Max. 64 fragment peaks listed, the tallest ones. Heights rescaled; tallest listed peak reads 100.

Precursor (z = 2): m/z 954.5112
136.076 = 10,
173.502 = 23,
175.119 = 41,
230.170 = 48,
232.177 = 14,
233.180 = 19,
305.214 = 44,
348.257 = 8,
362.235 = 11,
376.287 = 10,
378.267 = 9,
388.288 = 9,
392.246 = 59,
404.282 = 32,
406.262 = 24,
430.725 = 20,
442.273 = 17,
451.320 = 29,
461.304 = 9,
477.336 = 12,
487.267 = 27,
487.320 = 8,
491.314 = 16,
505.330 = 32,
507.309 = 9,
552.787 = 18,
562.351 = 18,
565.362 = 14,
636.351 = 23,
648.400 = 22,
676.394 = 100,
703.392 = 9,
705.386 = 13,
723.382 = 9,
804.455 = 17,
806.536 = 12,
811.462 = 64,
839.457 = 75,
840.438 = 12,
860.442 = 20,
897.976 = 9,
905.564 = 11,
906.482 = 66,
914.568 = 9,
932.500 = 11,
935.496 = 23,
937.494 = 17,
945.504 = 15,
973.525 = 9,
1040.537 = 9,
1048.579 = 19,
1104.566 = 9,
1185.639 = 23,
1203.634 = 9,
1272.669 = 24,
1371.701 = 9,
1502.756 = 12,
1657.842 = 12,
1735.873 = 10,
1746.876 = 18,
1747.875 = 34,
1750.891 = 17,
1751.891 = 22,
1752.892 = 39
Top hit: (+304.21)-TTESHLMVTSQTLR
Est. probability: 0.99
Other possibilities: none found
Formula: C74[13C]7H139N21[15N]2O27S; Theoretical neutral mass: 1907.0107 Da; Mass error: -1.5 ppm; Explained intensity: 26%; Source protein: DCC-interacting protein 13-beta (Appl2, B4F779); Location: 530-543; Observed mass: 1907.008 Da
Ions assigned:
| m/z | ion |
|---|---|
| 175.119 | y1 |
| 305.214 | intact tag |
| 378.267 | a1 |
| 406.262 | b1 |
| 507.309 | b2 |
| 552.787 | b7²⁺ |
| 636.351 | b3 |
| 705.386 | y6 |
| 723.382 | b4 |
| 804.455 | y7 |
| 860.442 | b5 |
| 935.496 | y8 |
| 945.504 | precursor-H2O²⁺ |
| 973.525 | b6 |
| 1048.579 | y9 |
| 1104.566 | b7 |
| 1185.639 | y10 |
| 1203.634 | b8 |
| 1272.669 | y11 |
| 1502.756 | y13 |

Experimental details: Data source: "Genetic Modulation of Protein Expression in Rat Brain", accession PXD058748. Sample organism: Rattus norvegicus. Recorded for this sample: material: whole brain. Proteins were proteolysed with trypsin. The mass spectrometer used was Orbitrap Fusion, with HCD as the fragmentation method.